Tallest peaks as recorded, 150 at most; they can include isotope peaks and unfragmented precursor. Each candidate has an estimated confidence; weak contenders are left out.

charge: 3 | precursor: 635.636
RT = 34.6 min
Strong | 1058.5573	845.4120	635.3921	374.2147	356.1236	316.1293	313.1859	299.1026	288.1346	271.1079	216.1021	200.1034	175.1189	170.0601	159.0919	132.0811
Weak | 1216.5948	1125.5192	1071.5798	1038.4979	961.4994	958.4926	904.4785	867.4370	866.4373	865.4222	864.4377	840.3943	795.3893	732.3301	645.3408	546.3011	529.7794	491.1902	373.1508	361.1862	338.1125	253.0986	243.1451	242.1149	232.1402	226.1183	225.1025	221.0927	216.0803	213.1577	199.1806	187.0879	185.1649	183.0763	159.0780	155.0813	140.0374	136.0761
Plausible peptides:
1) WEGYAGVSPTPDRDQAR [90%]
Monoisotopic mass: 1903.8813 Da
Explained intensity: 30%
Backbone bonds with an ion: 5 of 16
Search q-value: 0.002
Observed mass: 1903.886 Da
Residues whose order the peaks leave open: W1-E2, Y4-D12, R13-D14, Q15-A16
Peak identities: 136.08 is immonium Y | 159.09 is immonium W | 175.12 is y1 | 288.13 is a2 | 316.13 is b2 | 373.15 is b3 | 374.21 is y3 | 645.34 is y5 | 795.39 is y15^2 | 840.39 is y7-NH3 | 1038.50 is y9-NH3 | 1125.52 is y10-NH3

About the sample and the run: Taxon: Microbacterium sp. Sample details: strain: HG3. Digestion was done with trypsin. The experiment used Q Exactive HF as its mass spectrometer.